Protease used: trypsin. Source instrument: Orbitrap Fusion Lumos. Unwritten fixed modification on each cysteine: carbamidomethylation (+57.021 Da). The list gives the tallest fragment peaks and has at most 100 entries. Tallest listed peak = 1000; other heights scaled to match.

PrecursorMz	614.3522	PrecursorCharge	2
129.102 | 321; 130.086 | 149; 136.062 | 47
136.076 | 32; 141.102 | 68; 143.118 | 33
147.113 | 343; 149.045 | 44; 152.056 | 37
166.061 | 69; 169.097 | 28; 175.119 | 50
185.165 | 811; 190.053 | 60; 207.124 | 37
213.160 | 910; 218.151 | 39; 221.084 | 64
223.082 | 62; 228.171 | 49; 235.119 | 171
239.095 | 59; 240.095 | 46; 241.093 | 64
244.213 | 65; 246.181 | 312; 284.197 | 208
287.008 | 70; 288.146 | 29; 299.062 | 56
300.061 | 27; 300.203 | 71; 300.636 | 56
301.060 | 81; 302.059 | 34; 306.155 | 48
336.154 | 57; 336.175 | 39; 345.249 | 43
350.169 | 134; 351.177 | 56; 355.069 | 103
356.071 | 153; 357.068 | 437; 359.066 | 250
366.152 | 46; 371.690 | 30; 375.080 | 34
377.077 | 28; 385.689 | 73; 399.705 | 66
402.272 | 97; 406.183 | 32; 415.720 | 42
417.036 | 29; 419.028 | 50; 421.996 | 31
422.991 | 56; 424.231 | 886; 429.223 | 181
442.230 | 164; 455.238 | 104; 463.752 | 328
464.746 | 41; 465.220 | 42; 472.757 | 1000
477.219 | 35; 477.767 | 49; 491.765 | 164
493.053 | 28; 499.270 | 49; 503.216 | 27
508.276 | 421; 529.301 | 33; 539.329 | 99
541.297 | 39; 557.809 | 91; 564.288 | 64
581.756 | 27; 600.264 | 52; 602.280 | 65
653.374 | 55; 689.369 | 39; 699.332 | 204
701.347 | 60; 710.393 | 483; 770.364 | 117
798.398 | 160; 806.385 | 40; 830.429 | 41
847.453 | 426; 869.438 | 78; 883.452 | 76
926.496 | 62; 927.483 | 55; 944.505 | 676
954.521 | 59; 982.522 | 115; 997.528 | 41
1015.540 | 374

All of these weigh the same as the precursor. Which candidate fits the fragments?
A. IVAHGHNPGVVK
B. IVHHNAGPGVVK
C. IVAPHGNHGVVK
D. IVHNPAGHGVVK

C, peptide IVAPHGNHGVVK. Ion types: b and y; matched: 16 for A, 13 for B, 22 for C and 15 for D.

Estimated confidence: very high
Peak annotations:
472.757  y(9)^2+
213.160  b(2)
424.231  y(8)^2+
185.165  a(2)
944.505  y(9)
710.393  y(7)
847.453  y(8)
508.276  y(10)^2+
1015.540  y(10)
147.113  y(1)
129.102  y(1)-H2O
246.181  y(2)
284.197  b(3)
235.119  int. PH
491.765  b(10)^2+
442.230  b(9)^2+
130.086  y(1)-NH3
982.522  b(10)
539.329  y(5)
402.272  y(4)
557.809  y(11)^2+
883.452  b(9)
141.102  int. AP-CO
954.521  a(10)
653.374  y(6)
927.483  y(9)-NH3
600.264  int. PHGNHG
228.171  y(2)-H2O
306.155  int. APH
366.152  int. GNHG
345.249  y(3)
415.720  y(8)-NH3^2+
830.429  y(8)-NH3
689.369  b(7)
541.297  b(11)^2+
207.124  int. PH-CO
406.183  int. PHGN
169.097  int. AP